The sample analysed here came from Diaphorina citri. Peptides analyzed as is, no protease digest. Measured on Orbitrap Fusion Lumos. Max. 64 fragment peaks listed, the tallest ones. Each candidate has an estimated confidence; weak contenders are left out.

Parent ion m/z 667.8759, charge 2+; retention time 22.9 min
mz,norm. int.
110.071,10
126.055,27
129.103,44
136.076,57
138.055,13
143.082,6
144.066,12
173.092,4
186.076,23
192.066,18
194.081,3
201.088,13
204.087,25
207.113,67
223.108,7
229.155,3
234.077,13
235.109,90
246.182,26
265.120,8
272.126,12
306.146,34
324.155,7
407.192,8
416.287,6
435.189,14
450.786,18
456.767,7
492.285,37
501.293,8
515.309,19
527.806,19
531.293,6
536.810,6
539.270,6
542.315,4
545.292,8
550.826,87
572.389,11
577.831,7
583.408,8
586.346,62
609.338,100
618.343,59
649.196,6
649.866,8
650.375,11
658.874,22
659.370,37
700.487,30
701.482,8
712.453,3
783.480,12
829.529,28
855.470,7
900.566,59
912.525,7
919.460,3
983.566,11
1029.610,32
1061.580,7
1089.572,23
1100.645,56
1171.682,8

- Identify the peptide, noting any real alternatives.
  - YAAEAEKRGLKV, 0.99

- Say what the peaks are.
  b11(2+) (609.338), b2 (235.109), y10(2+) (550.826), a2 (207.113), y11(2+) (586.346), y8 (900.566), immonium Y (136.076), y10 (1100.645), precursor-NH3(2+) (659.370), b3 (306.146), y9 (1029.610), y6 (700.487), y7 (829.529), y2 (246.182), b10 (1089.572), precursor-H2O(2+) (658.874), y9(2+) (515.309), y8(2+) (450.786), b4 (435.189), int. AE (201.088), int. AAE (272.126), y5 (572.389), y11 (1171.682), a4 (407.192), b10(2+) (545.292), y11-NH3(2+) (577.831), a10 (1061.580), y4 (416.287), int. AA (143.082), y10-NH3(2+) (542.315), int. AE-CO (173.092), y2-NH3 (229.155), b8 (919.460)

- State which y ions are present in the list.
  y2, y4, y5, y6, y7, y8, y9, y10 and y11.

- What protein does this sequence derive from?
  Chemosensory protein 4 (CSP4, A0A7T3R153), residues 142 to 153.

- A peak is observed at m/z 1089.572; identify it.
  m/z 1089.572 is labelled b10, which refers to the first 10 residues (YAAEAEKRGL), charge 1+.

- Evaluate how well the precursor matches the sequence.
  The m/z calculates to 667.8750, so the error is +1.4 ppm.